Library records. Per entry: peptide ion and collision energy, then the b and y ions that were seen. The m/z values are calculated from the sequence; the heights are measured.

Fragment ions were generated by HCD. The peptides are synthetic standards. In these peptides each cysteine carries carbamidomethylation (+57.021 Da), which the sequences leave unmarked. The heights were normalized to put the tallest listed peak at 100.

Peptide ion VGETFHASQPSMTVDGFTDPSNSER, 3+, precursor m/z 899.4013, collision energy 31
157.097 4 b2
175.119 6 y1
286.140 1 b3
304.162 1 y2
345.164 5 y6++
387.187 1 b4
391.194 4 y3
479.225 2 b9++
505.237 2 y4
527.751 1 b10++
534.256 1 b5
571.267 7 b11++
592.269 4 y5
636.788 2 b12++
671.315 9 b6
687.311 5 b13++
689.321 100 y6
742.352 7 b7
794.359 1 b15++
804.348 17 y7
822.870 1 b16++
829.384 5 b8
870.381 1 y16++
905.396 26 y8
957.442 30 b9
1052.464 7 y9
1054.495 2 b10
1109.486 19 y10
1141.527 5 b11
1224.513 29 y11
1272.568 4 b12
1323.581 7 y12
1373.615 2 b13
1424.629 4 y13
1472.684 1 b14
1555.669 1 y14
1587.711 2 b15
1644.732 2 b16

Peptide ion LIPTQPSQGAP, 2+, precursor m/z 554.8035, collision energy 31
116.071 100 y1
187.108 15 y2
227.175 14 b2
244.129 1 y3
372.188 2 y4
553.334 4 b5
556.273 15 y6
865.478 2 b8
882.432 6 y9
922.499 4 b9
993.536 5 b10

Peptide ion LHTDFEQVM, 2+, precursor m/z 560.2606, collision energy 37
150.058 100 y1
249.127 33 y2
251.150 88 b2
352.198 29 b3
372.172 5 b6++
467.225 44 b4
614.293 81 b5
743.336 74 b6
871.394 48 b7
970.463 3 b8